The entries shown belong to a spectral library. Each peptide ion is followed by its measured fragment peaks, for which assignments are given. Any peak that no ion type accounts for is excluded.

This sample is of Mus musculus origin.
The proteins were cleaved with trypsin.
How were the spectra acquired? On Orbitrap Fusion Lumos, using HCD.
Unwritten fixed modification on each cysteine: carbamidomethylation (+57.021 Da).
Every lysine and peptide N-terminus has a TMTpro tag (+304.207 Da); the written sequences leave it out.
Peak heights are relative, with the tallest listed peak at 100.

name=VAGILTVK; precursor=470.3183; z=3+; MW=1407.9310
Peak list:
• 173.129|16.4 "internal-TV-CO"
• 183.113|1.8 "internal-TV-H2O"
• 187.144|3.2 "internal-LT-CO"
• 197.129|6.8 "internal-LT-H2O"
• 201.124|2.7 "internal-TV"
• 215.139|5.6 "internal-LT"
• 275.698|1.5 "y2 2+"
• 305.215|7.7 "intact tag"
• 373.759|1.4 "y4-H2O 2+"
• 376.288|7.9 "a1"
• 404.283|20.9 "b1"
• 451.321|91.6 "y1"
• 475.321|15.0 "b2"
• 504.348|1.3 "a3"
• 532.342|100.0 "b3"
• 550.389|34.5 "y2"
• 617.432|24.7 "a4"
• 633.426|1.6 "y3-H2O"
• 645.427|82.1 "b4"
• 651.437|26.3 "y3"
• 730.516|1.2 "a5"
• 746.512|2.3 "y4-H2O"
• 758.511|12.5 "b5"
• 764.522|2.4 "y4"
• 841.548|10.6 "b6-H2O"
• 859.559|2.2 "b6"
//
Assignment confidence: 0.99

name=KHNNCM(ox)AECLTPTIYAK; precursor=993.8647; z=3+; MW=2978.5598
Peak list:
• 305.215|22.7 "intact tag"
• 375.168|8.7 "internal-CLT"
• 451.320|54.7 "y1"
• 494.815|15.3 "b3 2+"
• 522.357|84.5 "y2"
• 631.852|17.7 "b5 2+"
• 632.352|20.4 "b5 2+ 13C"
• 685.420|88.6 "y3"
• 737.517|18.5 "b1"
• 798.509|22.0 "y4"
• 805.410|13.8 "b8 2+"
• 885.424|18.5 "b9 2+"
• 899.553|11.4 "y5"
• 983.485|9.7 "b11-H2O 2+"
• 983.987|17.1 "b11-H2O 2+ 13C"
• 996.606|100.0 "y6"
• 1097.649|19.0 "y7"
//
Assignment confidence: 0.99

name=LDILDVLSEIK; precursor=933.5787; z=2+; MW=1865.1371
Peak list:
• 229.119|6.3 "internal-DI"
• 305.216|24.0 "intact tag"
• 342.200|6.1 "internal-DIL"
• 390.304|20.3 "a1"
• 418.299|32.7 "b1"
• 451.321|84.0 "y1"
• 533.326|93.9 "b2"
• 564.404|32.7 "y2"
• 646.407|25.0 "b3"
• 693.448|15.3 "y3"
• 759.496|35.6 "b4"
• 780.476|30.1 "y4"
• 874.522|100.0 "b5"
• 893.559|25.8 "y5"
• 973.592|55.0 "b6"
• 992.631|27.5 "y6"
• 1086.673|34.4 "b7"
• 1107.656|23.8 "y7"
• 1155.693|9.7 "b8-H2O"
• 1173.706|9.4 "b8"
• 1220.742|15.5 "y8"
• 1284.729|9.7 "b9-H2O"
• 1302.750|21.5 "b9"
//
Assignment confidence: 0.99

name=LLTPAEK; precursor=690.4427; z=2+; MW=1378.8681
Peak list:
• 305.215|23.2 "intact tag"
• 374.731|2.5 "y4 2+"
• 390.304|15.9 "a1"
• 418.299|59.5 "b1"
• 451.320|38.2 "y1"
• 503.389|3.3 "a2"
• 531.384|43.7 "b2"
• 562.356|1.8 "y2-H2O"
• 580.364|13.9 "y2"
• 604.438|6.6 "a3"
• 614.420|7.6 "b3-H2O"
• 632.431|54.3 "b3"
• 633.390|2.6 "y3-H2O"
• 651.399|5.0 "y3"
• 681.436|5.9 "precursor-H2O 2+"
• 730.443|2.7 "y4-H2O"
• 748.453|100.0 "y4"
• 800.523|5.5 "b5"
• 831.494|2.7 "y5-H2O"
• 849.502|29.1 "y5"
• 901.569|1.8 "a6"
• 929.564|10.7 "b6"
• 944.577|1.9 "y6-H2O"
• 962.586|19.1 "y6"
//
Assignment confidence: 0.99

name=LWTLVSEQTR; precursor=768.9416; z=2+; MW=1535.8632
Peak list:
• 101.071|5.5 "Imm-Q"
• 112.087|4.4 "Imm-R-NH3"
• 158.092|12.6 "y1-NH3"
• 159.091|8.2 "Imm-W"
• 175.119|51.1 "y1"
• 259.140|7.8 "y2-NH3"
• 276.167|7.9 "y2"
• 305.215|38.3 "intact tag"
• 387.200|12.1 "y3-NH3"
• 390.304|48.8 "a1"
• 404.226|37.3 "y3"
• 418.299|93.7 "b1"
• 533.269|7.9 "y4"
• 576.383|6.2 "a2"
• 603.275|4.9 "y5-NH3"
• 604.380|20.3 "b2"
• 620.300|22.1 "y5"
• 687.414|13.8 "b3-H2O"
• 705.428|37.6 "b3"
• 719.368|16.0 "y6"
• 759.935|11.2 "precursor-H2O 2+"
• 800.505|8.6 "b4-H2O"
• 818.512|40.3 "b4"
• 832.456|20.4 "y7"
• 889.581|3.7 "a5"
• 915.491|4.1 "y8-H2O"
• 917.579|24.8 "b5"
• 933.503|45.4 "y8"
• 986.605|5.6 "b6-H2O"
• 1004.613|7.0 "b6"
• 1101.573|6.2 "y9-H2O"
• 1119.581|100.0 "y9"
• 1133.658|5.1 "b7"
//
Assignment confidence: 0.99